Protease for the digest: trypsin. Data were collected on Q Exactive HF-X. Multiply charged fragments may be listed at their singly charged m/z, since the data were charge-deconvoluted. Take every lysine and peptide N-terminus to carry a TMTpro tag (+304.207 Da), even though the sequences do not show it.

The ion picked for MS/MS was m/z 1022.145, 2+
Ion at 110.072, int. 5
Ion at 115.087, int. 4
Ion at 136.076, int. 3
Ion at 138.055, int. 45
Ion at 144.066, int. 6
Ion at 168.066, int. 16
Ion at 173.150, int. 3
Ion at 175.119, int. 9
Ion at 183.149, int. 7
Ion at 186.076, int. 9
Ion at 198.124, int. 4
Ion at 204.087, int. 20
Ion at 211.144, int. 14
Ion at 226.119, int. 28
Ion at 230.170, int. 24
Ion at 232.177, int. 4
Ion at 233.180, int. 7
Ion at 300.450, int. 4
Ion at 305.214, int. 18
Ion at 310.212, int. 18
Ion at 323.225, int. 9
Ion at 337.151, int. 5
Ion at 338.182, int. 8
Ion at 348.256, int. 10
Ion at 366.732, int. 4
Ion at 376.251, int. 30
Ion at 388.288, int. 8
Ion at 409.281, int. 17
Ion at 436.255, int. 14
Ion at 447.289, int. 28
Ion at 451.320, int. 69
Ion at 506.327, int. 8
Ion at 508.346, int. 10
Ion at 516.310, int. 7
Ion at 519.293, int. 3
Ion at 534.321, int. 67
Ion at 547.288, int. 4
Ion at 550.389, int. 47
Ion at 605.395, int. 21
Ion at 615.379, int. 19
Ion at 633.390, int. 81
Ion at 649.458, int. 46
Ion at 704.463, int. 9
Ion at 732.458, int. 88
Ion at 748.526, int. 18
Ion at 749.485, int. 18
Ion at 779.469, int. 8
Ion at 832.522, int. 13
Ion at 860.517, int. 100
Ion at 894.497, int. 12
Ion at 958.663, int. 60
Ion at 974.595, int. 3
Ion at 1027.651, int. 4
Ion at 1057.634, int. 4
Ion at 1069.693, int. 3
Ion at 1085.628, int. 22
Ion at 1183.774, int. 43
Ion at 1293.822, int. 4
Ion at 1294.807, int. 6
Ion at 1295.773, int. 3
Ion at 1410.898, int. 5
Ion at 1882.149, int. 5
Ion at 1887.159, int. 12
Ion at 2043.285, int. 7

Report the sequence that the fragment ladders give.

Since the precursor at m/z 1022.145 has charge 2+, its neutral mass is 2042.275 Da.

y series from the C-terminal end, starting value H2O + H+ (19.018):
y1 451.320: +432.302 = K(+304.21)
y2 550.389: +99.069 = V
y3 649.458: +99.069 = V
y4 748.526: +99.068 = V
y6 958.663: +210.137 = a gap, perhaps L/I + P
y8 1183.774: +225.111 = a gap, perhaps P + Q
y10 1410.898: +227.124 = a gap, perhaps A + R, or L/I + N, or Q + V
Step from the last y ion to MH+: 632.38 = a gap, not read here

b series | from N-terminus | start H+ (1.007):
b1 376.251: +375.244 = A with the terminal +304.21
b2 447.289: +71.038 = A
b3 534.321: +87.032 = S
b4 633.390: +99.069 = V
b5 732.458: +99.068 = V
b6 860.517: +128.059 = Q
b8 1085.628: +225.111 = a gap, perhaps P + Q
b10 1295.773: +210.145 = a gap, perhaps L/I + P

Together the steps give AASVVQ[225.111 Da][210.145 Da]VVVK, with each open stretch written as its mass.

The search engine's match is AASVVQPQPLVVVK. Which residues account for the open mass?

- PQ: calculated 225.111, observed 225.111
- PL: calculated 210.137, observed 210.145
Whole peptide: calculated 2042.275 Da, measured 2042.275.

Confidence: 0.99
Fragment assignments:
ion	m/z
y1	451.320
y2	550.389
y3	649.458
y4	748.526
y6	958.663
y8	1183.774
y10	1410.898
b1	376.251
b2	447.289
b3	534.321
b4	633.390
b5	732.458
b6	860.517
b8	1085.628
b10	1295.773
y7-NH3	1069.693
y9-NH3	1294.807
b3-H2O	516.310
b4-H2O	615.379
a1	348.256
a3	506.327
a4	605.395
a5	704.463
a6	832.522
a8	1057.634
prec	2043.285
int. PL-CO	183.149
int. QP-CO	198.124
int. PL	211.144
int. QP	226.119
int. PLV	310.212
int. PLVV	409.281
int. PQPL	436.255
cleaved tag	305.214